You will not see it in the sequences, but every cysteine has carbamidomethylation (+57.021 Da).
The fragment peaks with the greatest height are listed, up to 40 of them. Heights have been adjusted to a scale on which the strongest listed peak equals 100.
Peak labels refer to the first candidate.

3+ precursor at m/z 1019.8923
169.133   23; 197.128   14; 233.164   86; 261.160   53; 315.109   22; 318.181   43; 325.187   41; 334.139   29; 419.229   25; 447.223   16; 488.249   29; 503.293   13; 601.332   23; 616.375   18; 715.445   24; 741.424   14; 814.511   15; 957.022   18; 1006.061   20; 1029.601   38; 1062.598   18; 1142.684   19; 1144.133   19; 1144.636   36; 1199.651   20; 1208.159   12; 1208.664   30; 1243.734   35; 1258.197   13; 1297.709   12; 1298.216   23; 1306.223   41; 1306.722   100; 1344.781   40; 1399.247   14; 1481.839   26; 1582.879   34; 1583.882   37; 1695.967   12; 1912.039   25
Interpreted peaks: 169.133 = int PV-CO; 197.128 = int PV; 233.164 = a2; 261.160 = b2; 318.181 = b3; 325.187 = int PVQ; 334.139 = int FGE; 419.229 = a4; 447.223 = b4; 488.249 = int PVQY; 503.293 = y4; 601.332 = int PVQYL; 616.375 = y5; 715.445 = y6; 741.424 = y13++; 814.511 = y7; 1006.061 = y18++; 1029.601 = y9; 1062.598 = y19++; 1142.684 = y10; 1144.133 = y20++; 1144.636 = y20++ 13C; 1199.651 = y21-NH3++; 1208.159 = y21++; 1208.664 = y21++ 13C; 1243.734 = y11; 1297.709 = y23-NH3++; 1298.216 = y23-NH3++ 13C; 1306.223 = y23++; 1306.722 = y23++ 13C; 1344.781 = y12; 1399.247 = y25++; 1481.839 = y13; 1582.879 = y14; 1583.882 = y14 13C; 1695.967 = y15; 1912.039 = y17
Best hit: IFGEPVQYLVTDITHTTLNTVVLSQLR (0.99)
Precursor mass error: +0.1 ppm; Intensity explained: 95%; Cleavages seen: 19 of 26; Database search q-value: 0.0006; Protein: GMP synthase (glutamine-hydrolyzing) (bur, Q8WSN4); Residues: 552-578; Organism: Drosophila melanogaster; Termini: one end was not made by the enzyme; Order not shown by the fragments: I1-F2, P5-V6, T11-D12, N19-T20, S24-R27

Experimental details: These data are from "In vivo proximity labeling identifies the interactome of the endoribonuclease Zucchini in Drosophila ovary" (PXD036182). Sample species: Drosophila melanogaster. Experimental condition: material: ovary; extract: streptavidin-enriched biotinylated peptides. Proteolysis was carried out with trypsin. Spectra were recorded on Orbitrap Eclipse using HCD fragmentation.